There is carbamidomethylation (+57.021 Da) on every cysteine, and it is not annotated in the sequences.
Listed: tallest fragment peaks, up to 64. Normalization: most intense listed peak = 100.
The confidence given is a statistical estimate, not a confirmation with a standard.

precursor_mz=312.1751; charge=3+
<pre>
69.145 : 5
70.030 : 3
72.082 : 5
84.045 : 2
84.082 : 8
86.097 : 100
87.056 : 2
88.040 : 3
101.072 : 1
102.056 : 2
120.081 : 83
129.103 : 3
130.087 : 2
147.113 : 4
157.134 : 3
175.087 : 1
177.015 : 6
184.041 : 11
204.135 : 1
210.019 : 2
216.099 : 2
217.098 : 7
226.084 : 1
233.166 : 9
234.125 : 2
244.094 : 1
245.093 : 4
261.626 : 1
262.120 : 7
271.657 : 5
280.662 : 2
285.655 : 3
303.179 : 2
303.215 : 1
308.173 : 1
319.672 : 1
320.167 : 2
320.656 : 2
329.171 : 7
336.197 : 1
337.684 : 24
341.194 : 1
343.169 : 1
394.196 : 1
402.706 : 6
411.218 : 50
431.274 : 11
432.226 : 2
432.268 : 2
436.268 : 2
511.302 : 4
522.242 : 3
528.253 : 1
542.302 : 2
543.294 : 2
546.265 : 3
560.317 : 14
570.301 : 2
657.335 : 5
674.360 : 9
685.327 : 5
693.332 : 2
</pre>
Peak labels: y1 +K = 147.113, y2 +R = 303.215, y3 +Q = 431.274, y4 +E = 560.317, y4++ = 280.662, y5 +N = 674.360, y5++ = 337.684, y6++ +F = 411.218, y1-H2O = 129.103, y1-NH3 = 130.087, y4-H2O = 542.302, y4-NH3 = 543.294, y4-H2O++ = 271.657, y5-NH3 = 657.335, y5-NH3++ = 329.171, y6-NH3++ = 402.706, a2 = 233.166, int(NE-CO) = 216.099, int(NE-H2O) = 226.084, int(FN-CO) = 234.125, int(NE) = 244.094, int(FN) = 262.120, int(NEQR) = 528.253, E-H2O immonium = 84.045, K-NH3 immonium = 84.082, L/I immonium = 86.097, N immonium = 87.056, Q immonium = 101.072, E immonium = 102.056, F immonium = 120.081
Putative IDs:
#1 LFNEQRK - 0.99
Theoretical neutral mass: 933.5032 Da | Share of listed intensity explained: 80% | Cleavages seen: 6 of 6 | Neutral mass: 933.503 Da | Order not shown by the fragments: none

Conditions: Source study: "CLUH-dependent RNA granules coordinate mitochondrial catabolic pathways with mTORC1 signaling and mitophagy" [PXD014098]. Organism of origin: Mus musculus. The study asks how the mRNA-binding protein CLUH organises mitochondrial metabolism in liver cells in response to nutrients. Label-free proteomics compared primary hepatocytes from liver-specific Cluh knockout mice and wild-type littermates, under basal glucose-rich medium and after 2 h of HBSS starvation. Recorded for this sample: material: primary hepatocytes; genotype: liver-specific Cluh knockout. The digestion used trypsin. Instrument used: Q Exactive. Fragmentation used: HCD.